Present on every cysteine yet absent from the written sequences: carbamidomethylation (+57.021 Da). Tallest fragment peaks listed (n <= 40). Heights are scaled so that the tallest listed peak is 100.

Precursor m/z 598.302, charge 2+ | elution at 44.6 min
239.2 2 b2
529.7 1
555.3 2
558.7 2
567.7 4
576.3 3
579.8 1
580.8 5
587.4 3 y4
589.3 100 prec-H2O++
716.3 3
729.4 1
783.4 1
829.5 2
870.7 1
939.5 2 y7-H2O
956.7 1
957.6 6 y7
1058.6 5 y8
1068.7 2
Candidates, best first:
- HTQLEQMFR(+6)	99%
Mods: a heavy SILAC label on R9
Chemical formula: C45[13C]6H80N16O15S
Calculated mass: 1194.5911 Da
Explained intensity: 80%
Backbone bonds with an ion: 3 of 8
Protein match: Ribosome maturation protein SBDS (Sbds, P70122)
Protein positions: 101-109
Organism: Mus musculus

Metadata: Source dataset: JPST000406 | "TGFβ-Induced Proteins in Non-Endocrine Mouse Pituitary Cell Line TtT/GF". Taxon: Mus musculus. Experimental condition: strain: TtT/GF; material: cultured cells; silac mix: vehicle (light) and TGFβ (heavy); fraction: fraction 12. The peptides result from digestion with trypsin. Instrument for these spectra: LTQ Orbitrap. Expect fragment mass errors of up to 0.5 m/z.